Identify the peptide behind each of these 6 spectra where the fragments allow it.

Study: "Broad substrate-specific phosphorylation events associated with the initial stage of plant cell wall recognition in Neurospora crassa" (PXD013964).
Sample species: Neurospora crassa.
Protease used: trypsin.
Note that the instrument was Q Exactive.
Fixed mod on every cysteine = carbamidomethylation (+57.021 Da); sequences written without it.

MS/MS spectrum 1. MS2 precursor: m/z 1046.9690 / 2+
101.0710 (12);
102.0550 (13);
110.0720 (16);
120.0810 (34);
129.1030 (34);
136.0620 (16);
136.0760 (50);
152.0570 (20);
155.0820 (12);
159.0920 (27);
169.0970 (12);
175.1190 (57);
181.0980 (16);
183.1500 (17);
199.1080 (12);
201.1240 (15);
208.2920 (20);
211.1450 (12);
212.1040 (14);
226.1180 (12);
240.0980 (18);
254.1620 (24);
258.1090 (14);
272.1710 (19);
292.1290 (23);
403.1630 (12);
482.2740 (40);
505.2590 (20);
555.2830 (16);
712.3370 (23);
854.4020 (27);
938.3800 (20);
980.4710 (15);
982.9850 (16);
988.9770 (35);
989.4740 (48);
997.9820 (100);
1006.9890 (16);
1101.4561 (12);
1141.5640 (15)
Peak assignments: y10 1141.56; b2 254.16; b4 482.27; b16²⁺ 938.38; y1-H2O 129.10; y2-NH3 201.12; y5-NH3 555.28; b8-H3PO4 854.40; b13-H3PO4²⁺ 712.34; precursor-H3PO4²⁺ 997.98; imm Q 101.07; imm E 102.06
Candidates: {"RPLDESSS(ph)PSRNDQPEAK": "60%", "RPLDES(ph)SSPSRNDQPEAK": "20%", "RPLDESS(ph)SPSRNDQPEAK": "10%"}
These differ only in where the modification sits.
Neutral mass: 2091.923 Da

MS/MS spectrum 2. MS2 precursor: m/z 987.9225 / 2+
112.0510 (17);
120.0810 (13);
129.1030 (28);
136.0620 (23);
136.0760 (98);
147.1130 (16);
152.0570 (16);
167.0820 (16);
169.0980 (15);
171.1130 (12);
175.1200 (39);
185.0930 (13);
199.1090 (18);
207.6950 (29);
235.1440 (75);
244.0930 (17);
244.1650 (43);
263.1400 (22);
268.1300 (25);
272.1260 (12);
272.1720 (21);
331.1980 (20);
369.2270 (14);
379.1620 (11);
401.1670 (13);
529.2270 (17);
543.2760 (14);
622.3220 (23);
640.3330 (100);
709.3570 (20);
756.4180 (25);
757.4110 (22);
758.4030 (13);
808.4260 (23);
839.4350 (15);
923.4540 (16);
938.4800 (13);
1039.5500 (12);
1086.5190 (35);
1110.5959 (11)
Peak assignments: y1 147.11; y2 244.17; y3 331.20; y5 543.28; y6 640.33; b2 263.14; y1-H2O 129.10; y6-H2O 622.32; y7-H3PO4 709.36; y8-H3PO4 808.43; y9-H3PO4 923.45; y10-H3PO4 1086.52; a2 235.14; SP-H2O internal 167.08; SP internal 185.09; EN internal 244.09; VGD internal 272.13; VGDE internal 401.17; imm Y 136.08
Candidates: {"YVGDENIYDVS(ph)PPDSPK": "99%"}
Molecular formula: C84H124N19O34P; Precursor error: +0.4 ppm; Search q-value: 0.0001; Neutral mass: 1973.830 Da; Order taken from the database: Y1-V2, G3-S11, P13-D14

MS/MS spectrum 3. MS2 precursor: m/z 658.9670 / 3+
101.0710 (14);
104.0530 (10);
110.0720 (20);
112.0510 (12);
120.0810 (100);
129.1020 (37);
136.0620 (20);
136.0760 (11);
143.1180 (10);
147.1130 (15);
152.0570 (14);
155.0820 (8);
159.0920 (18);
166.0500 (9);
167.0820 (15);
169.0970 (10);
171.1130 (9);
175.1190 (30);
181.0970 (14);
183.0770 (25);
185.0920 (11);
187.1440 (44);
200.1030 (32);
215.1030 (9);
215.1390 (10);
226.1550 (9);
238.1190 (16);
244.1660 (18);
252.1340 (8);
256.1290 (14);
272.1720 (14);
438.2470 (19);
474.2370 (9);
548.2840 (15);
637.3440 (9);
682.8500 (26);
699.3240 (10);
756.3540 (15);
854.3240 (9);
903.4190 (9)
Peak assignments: y1 147.11; y2 244.17; y8 854.32; b2 200.10; y1-H2O 129.10; y2-H2O 226.16; y7-H3PO4 699.32; y8-H3PO4 756.35; y9-H3PO4 903.42; b2-NH3 183.08; PSA-H2O internal 238.12; PSA internal 256.13; PSAFA internal 474.24; imm Q 101.07; imm F 120.08
Candidates: {"AQPSAFASTLFGPSSDS(ph)PK": "55%", "AQPSAFASTLFGPS(ph)SDSPK": "20%", "AQPSAFASTLFGPSS(ph)DSPK": "15%"}
These differ only in where the modification sits.
Neutral mass: 1973.879 Da

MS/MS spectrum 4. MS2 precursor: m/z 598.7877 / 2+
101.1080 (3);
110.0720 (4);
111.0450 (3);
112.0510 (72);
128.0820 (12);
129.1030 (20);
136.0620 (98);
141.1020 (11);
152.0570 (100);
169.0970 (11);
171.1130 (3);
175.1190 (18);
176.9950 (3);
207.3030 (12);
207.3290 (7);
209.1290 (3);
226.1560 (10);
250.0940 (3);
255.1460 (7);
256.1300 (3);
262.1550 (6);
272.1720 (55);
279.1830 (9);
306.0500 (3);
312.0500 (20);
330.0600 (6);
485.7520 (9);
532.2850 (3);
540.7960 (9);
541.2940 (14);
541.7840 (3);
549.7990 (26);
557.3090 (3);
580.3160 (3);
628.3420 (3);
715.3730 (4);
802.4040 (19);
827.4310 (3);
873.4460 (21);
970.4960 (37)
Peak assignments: y1 175.12; y2 272.17; b2 226.16; y2-NH3 255.15; y6-H3PO4 628.34; y7-H3PO4 715.37; y8-H3PO4 802.40; y9-H3PO4 873.45; y10-H3PO4 970.50; y10-H3PO4²⁺ 485.75; b2-NH3 209.13; b3-H2O 279.18; b9-H3PO4 827.43; a1 101.11; precursor-H3PO4²⁺ 549.80; PAS internal 256.13
Candidates: {"KPASSSTVS(ph)PR": "70%", "KPASSS(ph)TVSPR": "10%", "KPASSST(ph)VSPR": "10%", "KPASS(ph)STVSPR": "5%"}
These differ only in where the modification sits.
Neutral mass: 1195.561 Da

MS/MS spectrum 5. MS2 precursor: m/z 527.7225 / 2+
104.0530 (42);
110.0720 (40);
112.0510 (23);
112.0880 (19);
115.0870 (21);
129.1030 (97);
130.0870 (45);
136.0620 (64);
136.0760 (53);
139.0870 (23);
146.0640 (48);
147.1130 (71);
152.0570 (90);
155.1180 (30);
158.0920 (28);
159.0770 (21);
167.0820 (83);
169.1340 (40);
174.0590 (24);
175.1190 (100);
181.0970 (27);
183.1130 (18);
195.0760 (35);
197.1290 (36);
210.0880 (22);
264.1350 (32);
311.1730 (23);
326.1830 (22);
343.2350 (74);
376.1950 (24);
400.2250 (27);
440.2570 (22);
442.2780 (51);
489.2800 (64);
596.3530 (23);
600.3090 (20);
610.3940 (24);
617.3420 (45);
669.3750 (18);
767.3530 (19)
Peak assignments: y1 175.12; y4 442.28; y7 767.35; b1 174.06; y1-NH3 158.09; y7-H3PO4 669.38; a1 146.06; imm M 104.05; imm R-NH3 112.09
Candidates: {"(ac)-MNGTS(ph)PVAR": "85%", "(ac)-MNGT(ph)SPVAR": "15%"}
These differ only in where the modification sits.
Molecular formula: C39H68N13O17PS; Precursor error: -0.9 ppm; Neutral mass: 1053.430 Da; Order taken from the database: G3-S5, P6-A8

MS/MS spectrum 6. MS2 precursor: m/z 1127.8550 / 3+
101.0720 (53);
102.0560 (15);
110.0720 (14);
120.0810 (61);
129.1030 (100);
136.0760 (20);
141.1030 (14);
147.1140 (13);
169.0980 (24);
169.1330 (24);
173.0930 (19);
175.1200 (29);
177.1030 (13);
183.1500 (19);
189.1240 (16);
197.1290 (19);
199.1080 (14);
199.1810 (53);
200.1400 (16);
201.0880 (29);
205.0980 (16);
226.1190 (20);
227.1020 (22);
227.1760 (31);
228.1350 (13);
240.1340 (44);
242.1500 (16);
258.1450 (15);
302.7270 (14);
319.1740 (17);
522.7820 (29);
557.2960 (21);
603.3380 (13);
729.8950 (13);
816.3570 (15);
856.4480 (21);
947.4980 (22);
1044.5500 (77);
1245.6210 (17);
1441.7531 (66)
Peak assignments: y1 175.12; y3 319.17; y9 947.50; y10 1044.55; y10²⁺ 522.78; y12 1245.62; y14 1441.75; b2 227.18; a2 199.18; LGS-H2O internal 240.13; LGS internal 258.15; imm Q 101.07; imm E 102.06
Candidates: {"LLQGS(ph)SDDAGDGSESEIAKPVSNPPMSSILGSR": "15%", "LLQGSSDDAGDGS(ph)ESEIAKPVSNPPMSSILGSR": "15%", "LLQGSS(ph)DDAGDGSESEIAKPVSNPPMSSILGSR": "15%", "LLQGSSDDAGDGSES(ph)EIAKPVSNPPMSSILGSR": "15%", "something unlisted": "40%"}
These differ only in where the modification sits.
Neutral mass: 3380.543 Da